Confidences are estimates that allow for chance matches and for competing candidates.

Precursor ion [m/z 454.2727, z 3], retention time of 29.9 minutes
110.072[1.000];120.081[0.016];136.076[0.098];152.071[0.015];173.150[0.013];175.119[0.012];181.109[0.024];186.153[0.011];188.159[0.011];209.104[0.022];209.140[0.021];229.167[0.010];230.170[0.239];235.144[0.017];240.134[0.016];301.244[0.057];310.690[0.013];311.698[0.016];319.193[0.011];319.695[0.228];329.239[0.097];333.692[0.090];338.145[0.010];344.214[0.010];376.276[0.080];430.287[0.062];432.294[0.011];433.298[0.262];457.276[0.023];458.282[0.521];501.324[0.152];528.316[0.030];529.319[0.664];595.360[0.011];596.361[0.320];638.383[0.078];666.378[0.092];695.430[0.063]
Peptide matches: {"(tmt)-VEAHVYGK(tmt)": "99%"}
PTMs: a TMT 6/10/11-plex tag on the N-terminus and a TMT 6/10/11-plex tag on K8; Chemical formula: C57[13C]8H103N13[15N]2O16; Precursor mass error: +3.4 ppm; Share of listed intensity explained: 89%; Cleavages seen: 7 of 7; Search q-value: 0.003; Species: Mus musculus; Observed mass: 1359.796 Da; Order not fixed by the main ion series: none
Annotation:
110.072,imm. H
136.076,imm. Y
181.109,internal AH-CO
209.104,internal AH
230.170,whole tag
301.244,a1
329.239,b1
333.692,b4++
338.145,internal EAH
376.276,y1
430.287,a2
433.298,y2
458.282,b2
501.324,a3
529.319,b3
596.361,y3
638.383,a4
666.378,b4
695.430,y4

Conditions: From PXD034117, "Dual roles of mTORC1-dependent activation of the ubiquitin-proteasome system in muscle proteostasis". Derived from Mus musculus. Sample conditions: material: skeletal muscle. Enzymatic digestion was performed using trypsin. The mass spectrometer was Q Exactive HF.